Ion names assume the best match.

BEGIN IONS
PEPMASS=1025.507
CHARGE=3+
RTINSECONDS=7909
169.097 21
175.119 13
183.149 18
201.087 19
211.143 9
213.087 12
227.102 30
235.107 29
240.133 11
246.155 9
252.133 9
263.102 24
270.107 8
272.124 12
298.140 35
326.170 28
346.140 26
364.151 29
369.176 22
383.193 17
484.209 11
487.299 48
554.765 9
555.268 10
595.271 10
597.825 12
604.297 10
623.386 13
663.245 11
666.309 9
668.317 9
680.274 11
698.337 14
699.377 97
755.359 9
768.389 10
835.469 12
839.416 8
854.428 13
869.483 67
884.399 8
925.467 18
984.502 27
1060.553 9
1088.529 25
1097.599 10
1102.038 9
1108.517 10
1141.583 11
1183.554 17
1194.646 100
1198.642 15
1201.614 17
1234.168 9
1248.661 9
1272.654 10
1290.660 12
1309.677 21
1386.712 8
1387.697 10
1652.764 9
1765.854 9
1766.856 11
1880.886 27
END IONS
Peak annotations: y(1) = 175.12, PL-CO internal = 183.15, PL internal = 211.14, PD internal = 213.09, a(2) = 235.11, y(2) = 246.16, b(2) = 263.10, PDG internal = 270.11, LDP internal = 326.17, b(3)-H2O = 346.14, b(3) = 364.15, PLDG internal = 383.19, y(4) = 487.30, y(11)^2+ = 597.83, b(6)-NH3 = 663.25, b(6) = 680.27, y(6) = 699.38, y(8) = 869.48, y(9) = 984.50, y(10) = 1097.60, y(21)^2+ = 1141.58, b(10) = 1183.55, y(11) = 1194.65, y(24)^2+ = 1290.66, y(12) = 1309.68, b(15) = 1652.76, b(16) = 1765.85, b(16) isotope = 1766.86, b(17) = 1880.89
Proposed sequence: DFTMNALYARPDGTVLDPLDGLPDLQAR - probable
Modified residues: none | Matched intensity: 61% | Bonds covered: 16 of 27 | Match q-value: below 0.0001 | Organism: Ruegeria pomeroyi | Measured neutral mass: 3073.499 Da | Order not shown by the fragments: D1-F2, N5-A6, Y8-R10, P11-V15, G21-L22, P23-D24, L25-Q26

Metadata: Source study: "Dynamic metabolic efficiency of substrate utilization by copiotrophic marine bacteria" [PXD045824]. Species listed for the study: Alteromonas macleodii and Ruegeria pomeroyi DSS-3. Sample conditions: strain: DSS-3; material: cells; medium: acetate. Proteins were subjected to digestion with trypsin. Data acquired on Orbitrap Fusion.